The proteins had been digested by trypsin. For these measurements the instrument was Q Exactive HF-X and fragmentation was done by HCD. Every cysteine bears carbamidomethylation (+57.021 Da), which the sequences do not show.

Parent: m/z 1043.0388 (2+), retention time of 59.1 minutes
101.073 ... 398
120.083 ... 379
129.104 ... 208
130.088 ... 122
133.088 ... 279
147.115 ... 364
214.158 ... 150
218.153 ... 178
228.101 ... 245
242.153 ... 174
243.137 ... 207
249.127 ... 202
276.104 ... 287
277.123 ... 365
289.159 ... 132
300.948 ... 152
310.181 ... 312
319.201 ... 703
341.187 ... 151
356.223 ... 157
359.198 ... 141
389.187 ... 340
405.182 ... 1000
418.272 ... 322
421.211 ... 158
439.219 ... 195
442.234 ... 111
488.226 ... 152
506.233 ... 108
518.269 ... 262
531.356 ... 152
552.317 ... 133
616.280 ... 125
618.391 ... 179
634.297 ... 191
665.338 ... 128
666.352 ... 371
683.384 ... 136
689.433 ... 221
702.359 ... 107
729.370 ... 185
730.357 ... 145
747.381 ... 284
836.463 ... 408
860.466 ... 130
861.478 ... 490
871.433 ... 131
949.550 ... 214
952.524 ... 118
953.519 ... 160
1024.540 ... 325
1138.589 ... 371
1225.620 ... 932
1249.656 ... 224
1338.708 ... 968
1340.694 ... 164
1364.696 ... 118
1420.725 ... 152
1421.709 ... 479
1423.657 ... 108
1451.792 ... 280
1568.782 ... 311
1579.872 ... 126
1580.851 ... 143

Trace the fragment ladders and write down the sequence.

The neutral mass calculated from the precursor m/z 1043.0388 and charge 2+ is 2084.063 Da.

y-ion series, C-terminus onward, starting at 19.018 (water plus a proton):
y1 147.115: +128.097 = K
y2 218.153: +71.038 = A
y3 319.201: +101.048 = T
y4 418.272: +99.071 = V
y5 531.356: +113.084 = L/I
y6 618.391: +87.035 = S
y7 689.433: +71.042 = A
y9 861.478: +172.045 = a mass that would fit D + G
y10 1024.540: +163.062 = Y
y11 1138.589: +114.049 = N
y12 1225.620: +87.031 = S
y13 1338.708: +113.088 = L/I
y14 1451.792: +113.084 = L/I
The last y ion falls 633.28 short of MH+, which corresponds to a gap, not read here

b series, reading in from the N-terminus, initial value a proton (1.007):
b 359.198: +358.191 = a gap, not read here
b 506.233: +147.035 = M(+15.99)
b 634.297: +128.064 = Q
b 747.381: +113.084 = L/I
b 860.466: +113.085 = L/I

These singly charged ions give only part of the sequence: [358.191 Da]M[Oxidation]QLLSNY[172.045 Da]ASLVTAK. L = Leu or Ile.

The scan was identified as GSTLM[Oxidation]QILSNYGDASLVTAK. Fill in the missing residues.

Gap 358.191 -> GSTL (358.185)
Gap 172.045 -> GD (172.048)
Its calculated mass is 2084.046 Da, and the precursor gives 2084.063.

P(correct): 90%
Ion assignments: 101.073 is immonium Q; 129.104 is y1-18; 130.088 is y1-17; 147.115 is y1; 214.158 is internal QI-28; 218.153 is y2; 228.101 is b3-18; 242.153 is internal QI; 276.104 is internal M[Oxidation]Q; 319.201 is y3; 341.187 is b4-18; 359.198 is b4; 389.187 is internal LM[Oxidation]Q; 418.272 is y4; 442.234 is b5-64; 488.226 is b5-18; 506.233 is b5; 531.356 is y5; 616.280 is b6-18; 618.391 is y6; 634.297 is b6; 683.384 is b7-64; 689.433 is y7; 729.370 is b7-18; 730.357 is b7-17; 747.381 is b7; 860.466 is b8; 861.478 is y9; 1024.540 is y10; 1138.589 is y11; 1225.620 is y12; 1338.708 is y13; 1451.792 is y14
Probably co-isolated: FEQLFGNGNELGLNIEYK, 2+, precursor 1043.03. Ions: 277.123 is b2; 310.181 is y2; 405.182 is b3; 518.269 is b4; 665.338 is b5; 666.352 is y5; 836.463 is y7; 949.550 is y8; 1249.656 is y11; 1420.725 is y13